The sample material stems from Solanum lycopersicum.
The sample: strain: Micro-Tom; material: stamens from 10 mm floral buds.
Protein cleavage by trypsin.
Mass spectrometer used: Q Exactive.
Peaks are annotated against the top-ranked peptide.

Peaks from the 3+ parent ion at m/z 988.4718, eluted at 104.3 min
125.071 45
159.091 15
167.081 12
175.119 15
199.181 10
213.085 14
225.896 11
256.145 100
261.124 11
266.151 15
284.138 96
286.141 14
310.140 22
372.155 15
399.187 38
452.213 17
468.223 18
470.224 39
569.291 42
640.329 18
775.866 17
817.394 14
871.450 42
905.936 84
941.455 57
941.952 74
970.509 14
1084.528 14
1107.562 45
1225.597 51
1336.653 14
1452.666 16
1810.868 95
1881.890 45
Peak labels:
mz,ion
175.119,y1
871.450,y6
970.509,y7
1107.562,y8
1336.653,y10
775.866,y12++
1810.868,y14
905.936,y14++
1881.890,y15
941.455,y15++
1225.597,y21++
213.085,b2-H2O
310.140,b3-H2O
256.145,internal PW-CO
261.124,internal PY
284.138,internal PW
286.141,internal VDA
399.187,internal PSVD
468.223,internal PWPS
470.224,internal PSVDA
569.291,internal PSVDAV
159.091,imm. W
941.952,y15++ isotope
Proposed sequence: ETPWPSVDAVAPYVDNDHVFC(+57.02)LLYR
Assignment confidence: 90%
Lower-ranked matches: none
Molecular formula: C136H195N33O40S
Theoretical neutral mass: 2962.3960 Da
Bonds covered: 9 of 24
Protein match: Eukaryotic translation initiation factor 3 subunit L (A0A3Q7IL38)
Protein positions: 67-91
Neutral mass: 2962.394 Da
Order not fixed by the main ion series: E1-W4, P5-V10, P12-Y13, V14-D15, N16-D17, F20-Y24